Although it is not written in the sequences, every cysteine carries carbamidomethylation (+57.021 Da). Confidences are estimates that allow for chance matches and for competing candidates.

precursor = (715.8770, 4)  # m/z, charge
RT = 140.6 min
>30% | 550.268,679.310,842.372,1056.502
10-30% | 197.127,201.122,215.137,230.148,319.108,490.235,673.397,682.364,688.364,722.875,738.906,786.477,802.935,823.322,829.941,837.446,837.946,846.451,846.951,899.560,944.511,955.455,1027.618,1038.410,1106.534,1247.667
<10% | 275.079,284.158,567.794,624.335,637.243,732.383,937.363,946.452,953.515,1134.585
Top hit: TKPVAGNLRPEEALQSLTIYEGNFGR - 90%
Modifications: none | Molecular formula: C126H202N36O40 | Calculated monoisotopic mass: 2859.4879 Da | Cleavages seen: 10 of 25 | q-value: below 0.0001 | Protein match: Cytoplasmic dynein 1 heavy chain 1 (DYNC1H1, A0A671V6I0) | Taxon: Sparus aurata | Measured neutral mass: 2859.479 Da | Residues the ladder does not order: T1-K2, P3-A13, G22-R26
Ion assignments:
197.127 → internal PV
201.122 → internal SL
215.137 → internal LT
230.148 → b(2)
550.268 → y(5)
679.310 → y(6)
682.364 → b(13)(2+)
738.906 → b(14)(2+)
802.935 → b(15)(2+)
837.446 → b(16)-H2O(2+)
837.946 → b(16)-H2O(2+) 13C
842.372 → y(7)
846.451 → b(16)(2+)
846.951 → b(16)(2+) 13C
944.511 → b(18)-H2O(2+)
953.515 → b(18)(2+)
955.455 → y(8)
1056.502 → y(9)

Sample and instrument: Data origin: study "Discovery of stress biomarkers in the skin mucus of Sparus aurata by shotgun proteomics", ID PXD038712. Species: Sparus aurata. Conditions of this sample: material: skin mucus; treatment: repeated net-handling. The peptides result from digestion with trypsin. Tandem mass spectra were obtained on Q Exactive.